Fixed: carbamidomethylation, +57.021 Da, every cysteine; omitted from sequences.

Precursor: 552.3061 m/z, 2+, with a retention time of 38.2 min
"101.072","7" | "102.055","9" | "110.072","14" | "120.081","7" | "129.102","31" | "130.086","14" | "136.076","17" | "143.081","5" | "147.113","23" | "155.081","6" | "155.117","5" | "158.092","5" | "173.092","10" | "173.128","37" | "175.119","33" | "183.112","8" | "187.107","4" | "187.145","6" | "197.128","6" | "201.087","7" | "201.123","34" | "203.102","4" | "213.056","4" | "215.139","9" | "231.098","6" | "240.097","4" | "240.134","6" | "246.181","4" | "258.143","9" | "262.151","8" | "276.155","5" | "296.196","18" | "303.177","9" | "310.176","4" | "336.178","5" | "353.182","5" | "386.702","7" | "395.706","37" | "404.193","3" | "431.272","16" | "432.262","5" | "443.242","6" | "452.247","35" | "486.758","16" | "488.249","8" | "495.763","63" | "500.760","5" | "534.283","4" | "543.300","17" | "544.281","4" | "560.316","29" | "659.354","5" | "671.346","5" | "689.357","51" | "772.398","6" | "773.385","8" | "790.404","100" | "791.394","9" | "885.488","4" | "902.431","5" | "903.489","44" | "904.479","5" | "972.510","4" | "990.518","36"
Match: LSLTEEKQR, firm, 99%
Elemental formula: C46H82N14O17
Calculated monoisotopic mass: 1102.5982 Da
Share of listed intensity explained: 75%
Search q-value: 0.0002
Species: Mus musculus
Residues whose order the peaks leave open: none
Labelled peaks:
"101.072","7" imm Q | "102.055","9" imm E | "110.072","14" ? | "120.081","7" ? | "129.102","31" ? | "130.086","14" ? | "136.076","17" ? | "143.081","5" ? | "147.113","23" ? | "155.081","6" ? | "155.117","5" ? | "158.092","5" y1-NH3 | "173.092","10" ? | "173.128","37" a2 | "175.119","33" y1 | "183.112","8" b2-H2O | "187.107","4" ? | "187.145","6" int. LT-CO | "197.128","6" int. LT-H2O | "201.087","7" ? | "201.123","34" b2 | "203.102","4" int. TE-CO | "213.056","4" ? | "215.139","9" int. LT | "231.098","6" int. TE | "240.097","4" ? | "240.134","6" int. EK-H2O | "246.181","4" ? | "258.143","9" int. EK | "262.151","8" ? | "276.155","5" ? | "296.196","18" b3-H2O | "303.177","9" y2 | "310.176","4" ? | "336.178","5" y5-H2O²⁺ | "353.182","5" ? | "386.702","7" y6-H2O²⁺ | "395.706","37" y6²⁺ | "404.193","3" ? | "431.272","16" y3 | "432.262","5" ? | "443.242","6" y7-H2O²⁺ | "452.247","35" y7²⁺ | "486.758","16" y8-H2O²⁺ | "488.249","8" ? | "495.763","63" y8²⁺ | "500.760","5" ? | "534.283","4" ? | "543.300","17" parent-H2O²⁺ | "544.281","4" ? | "560.316","29" y4 | "659.354","5" ? | "671.346","5" y5-H2O | "689.357","51" y5 | "772.398","6" y6-H2O | "773.385","8" y6-NH3 | "790.404","100" y6 | "791.394","9" ? | "885.488","4" ? | "902.431","5" ? | "903.489","44" y7 | "904.479","5" ? | "972.510","4" y8-H2O | "990.518","36" y8

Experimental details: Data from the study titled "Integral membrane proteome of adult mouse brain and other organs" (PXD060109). Origin (species): Mus musculus. Conditions of this sample: genotype: wild type; material: intestine; extract: integral membrane fraction (carbonate-extracted); time: adult. Protease used: trypsin.